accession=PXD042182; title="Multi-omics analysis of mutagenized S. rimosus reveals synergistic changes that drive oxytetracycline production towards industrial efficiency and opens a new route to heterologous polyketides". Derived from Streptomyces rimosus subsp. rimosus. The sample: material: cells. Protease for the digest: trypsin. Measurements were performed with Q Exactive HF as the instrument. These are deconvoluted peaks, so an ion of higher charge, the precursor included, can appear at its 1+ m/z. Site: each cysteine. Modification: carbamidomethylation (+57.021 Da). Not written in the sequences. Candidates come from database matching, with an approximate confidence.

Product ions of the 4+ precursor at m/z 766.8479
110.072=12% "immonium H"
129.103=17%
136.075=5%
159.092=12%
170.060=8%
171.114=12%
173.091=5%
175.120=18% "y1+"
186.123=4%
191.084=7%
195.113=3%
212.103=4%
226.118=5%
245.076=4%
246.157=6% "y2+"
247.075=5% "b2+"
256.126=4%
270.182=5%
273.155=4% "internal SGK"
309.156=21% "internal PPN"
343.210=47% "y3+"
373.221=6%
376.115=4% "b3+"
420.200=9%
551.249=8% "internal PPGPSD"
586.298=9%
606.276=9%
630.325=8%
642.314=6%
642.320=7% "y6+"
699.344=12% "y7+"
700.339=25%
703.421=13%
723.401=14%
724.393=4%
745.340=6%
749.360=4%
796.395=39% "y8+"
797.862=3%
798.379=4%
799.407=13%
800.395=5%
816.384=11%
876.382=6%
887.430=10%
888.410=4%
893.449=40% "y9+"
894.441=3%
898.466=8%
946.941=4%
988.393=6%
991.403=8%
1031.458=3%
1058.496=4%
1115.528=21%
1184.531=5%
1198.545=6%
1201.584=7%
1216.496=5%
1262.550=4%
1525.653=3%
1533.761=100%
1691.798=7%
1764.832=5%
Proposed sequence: MDESGKPQDPEESAHPQPPNPPGPSDPAR
Conf.: good
Chemical formula: C128H194N38O48S
Calculated monoisotopic mass: 3063.3628 Da
Precursor mass error: -0.1 ppm
Explained intensity: 33%
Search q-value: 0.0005
Protein match: Zinc metalloprotease Rip3 (rip2, A0ABY3ZF38)
Protein's organism: Streptomyces rimosus
Observed mass: 3063.362 Da
Order not fixed by the main ion series: M1-D2, S4-N20, P24-D26